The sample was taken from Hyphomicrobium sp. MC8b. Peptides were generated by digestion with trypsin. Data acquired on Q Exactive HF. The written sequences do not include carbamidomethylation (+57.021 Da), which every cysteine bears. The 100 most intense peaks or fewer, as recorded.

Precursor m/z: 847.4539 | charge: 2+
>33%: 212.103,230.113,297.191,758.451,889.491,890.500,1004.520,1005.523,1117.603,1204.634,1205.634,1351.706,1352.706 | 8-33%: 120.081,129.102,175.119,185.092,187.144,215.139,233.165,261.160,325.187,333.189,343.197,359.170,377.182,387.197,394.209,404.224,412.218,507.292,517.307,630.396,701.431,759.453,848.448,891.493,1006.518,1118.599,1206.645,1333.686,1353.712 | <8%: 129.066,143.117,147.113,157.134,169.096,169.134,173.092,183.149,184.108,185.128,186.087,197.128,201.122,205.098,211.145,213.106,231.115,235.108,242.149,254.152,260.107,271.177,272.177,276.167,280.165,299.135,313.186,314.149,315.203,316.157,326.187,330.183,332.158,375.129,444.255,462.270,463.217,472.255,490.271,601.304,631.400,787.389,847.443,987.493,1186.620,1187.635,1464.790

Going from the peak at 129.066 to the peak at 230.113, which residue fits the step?
gap=101.047; residue=threonine (T); residue mass=101.048

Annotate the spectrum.
y1 +R: 175.119
y2 +T: 276.167
y3 +G: 333.189
y4 +A: 404.224
y5 +L: 517.307
y6 +L: 630.396
y7 +A: 701.431
y8 +G: 758.451
y12: 1204.634
y13 +F: 1351.706
y14 +I: 1464.790
b2 +GA: 129.066
b3 +T: 230.113
b4 +I: 343.197
b5 +F: 490.271
y4-NH3: 387.197
y12-H2O: 1186.620
y13-H2O: 1333.686
b3-H2O: 212.103
b4-H2O: 325.187
b5-H2O: 472.255
a4: 315.203
a5: 462.270
int(AL-CO): 157.134
int(AT): 173.092
int(AL): 185.128
int(TI-CO): 187.144
int(TI-H2O): 197.128
int(TI): 215.139
int(IF-CO): 233.165
int(GAL): 242.149
int(IF): 261.160
immonium F: 120.081
b3-H2O isotope: 213.106
b3 isotope: 231.115
b4-H2O isotope: 326.187
y6 isotope: 631.400
y8 isotope: 759.453
y12 isotope: 1205.634
y12 2nd isotope: 1206.645
y13 isotope: 1352.706
y13 2nd isotope: 1353.712

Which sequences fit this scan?
GATIFALDM(+15.99)GALLAGTR
Posterior probability: 99%
Other candidates: n/a

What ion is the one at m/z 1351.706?
The ion y13 accounts for m/z 1351.706: the last 13 residues (FALDMGALLAGTR), charge 1+.

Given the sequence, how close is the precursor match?
The theoretical m/z is 847.4507, which gives an error of +3.7 ppm.